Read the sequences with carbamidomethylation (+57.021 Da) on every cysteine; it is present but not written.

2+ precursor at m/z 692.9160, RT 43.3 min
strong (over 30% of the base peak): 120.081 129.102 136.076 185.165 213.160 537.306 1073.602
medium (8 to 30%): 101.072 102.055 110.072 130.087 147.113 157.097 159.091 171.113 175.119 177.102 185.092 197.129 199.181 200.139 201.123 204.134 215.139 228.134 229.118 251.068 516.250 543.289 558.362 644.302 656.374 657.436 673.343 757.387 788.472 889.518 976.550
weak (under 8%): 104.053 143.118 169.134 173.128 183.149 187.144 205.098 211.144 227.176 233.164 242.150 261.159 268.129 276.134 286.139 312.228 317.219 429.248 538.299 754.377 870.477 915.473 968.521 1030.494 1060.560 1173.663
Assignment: VLVPSTMVGAIIGK 99%
Modifications: none
Calculated mass: 1383.8160 Da
Bond coverage: 10 of 13
Residues the ladder does not order: V1-L2, G9-I11
Assigned peaks:
* 104.053 = imm(M)
* 129.102 = y1-H2O
* 130.087 = y1-NH3
* 147.113 = y1
* 185.165 = a2
* 204.134 = y2
* 213.160 = b2
* 228.134 = internal-VGA
* 242.150 = internal-GAI
* 268.129 = internal-PST-H2O
* 286.139 = internal-PST
* 312.228 = b3
* 317.219 = y3
* 516.250 = internal-PSTMV
* 537.306 = y11^2+
* 558.362 = y6
* 657.436 = y7
* 788.472 = y8
* 889.518 = y9
* 976.550 = y10
* 1073.602 = y11

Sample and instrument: The biological source of the sample is Pocillopora acuta. The sample: material: whole larvae (pool of 10); time: stage 4 settler. The proteins underwent trypsin digestion. Spectra from Q Exactive HF, fragmentation method HCD.